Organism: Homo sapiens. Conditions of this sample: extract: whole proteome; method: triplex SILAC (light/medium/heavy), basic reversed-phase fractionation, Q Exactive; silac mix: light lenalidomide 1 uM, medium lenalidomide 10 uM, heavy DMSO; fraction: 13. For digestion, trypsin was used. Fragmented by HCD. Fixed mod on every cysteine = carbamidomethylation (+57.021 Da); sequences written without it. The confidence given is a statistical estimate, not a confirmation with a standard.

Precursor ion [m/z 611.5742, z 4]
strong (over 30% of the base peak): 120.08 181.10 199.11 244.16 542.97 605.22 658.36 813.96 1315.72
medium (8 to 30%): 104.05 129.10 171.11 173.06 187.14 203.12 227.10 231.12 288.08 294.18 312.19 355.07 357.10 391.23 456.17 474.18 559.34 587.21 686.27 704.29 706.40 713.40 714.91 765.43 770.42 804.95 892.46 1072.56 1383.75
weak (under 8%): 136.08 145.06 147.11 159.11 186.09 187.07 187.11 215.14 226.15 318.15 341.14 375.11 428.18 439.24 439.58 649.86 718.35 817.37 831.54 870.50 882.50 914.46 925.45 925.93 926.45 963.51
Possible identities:
- DGDSVMVLPTIPEEEAKKLFPK (99%)
Molecular formula: C110H179N25O35S
Precursor mass error: -1.6 ppm
Explained intensity: 84%
Bond coverage: 14 of 21
From protein: Peroxiredoxin-6 (PRDX6, P30041)
Neutral mass: 2442.268 Da
Explained peaks:
104.05: imm M
120.08: imm F
129.10: y1-H2O
145.06: a2
147.11: y1
159.11: internal SV-CO
171.11: internal PT-CO
173.06: b2
181.10: internal PT-H2O
187.11: internal SV
187.14: internal TI-CO
199.11: internal PT
203.12: internal VM-CO
215.14: internal TI
226.15: y2-H2O
227.10: internal PE
231.12: internal VM
244.16: y2
288.08: b3
294.18: internal LPT-H2O
312.19: internal LPT
318.15: internal SVM
357.10: b4-H2O
375.11: b4
391.23: y3
439.24: y11(3+)
439.58: y11(3+) M+1
456.17: b5-H2O
474.18: b5
542.97: y14(3+)
587.21: b6-H2O
605.22: b6
658.36: y11(2+)
686.27: b7-H2O
704.29: b7
706.40: y12-NH3(2+)
714.91: y12(2+)
765.43: y13(2+)
804.95: y14-H2O(2+)
813.96: y14(2+)
817.37: b8
831.54: y7
870.50: y15(2+)
1315.72: y11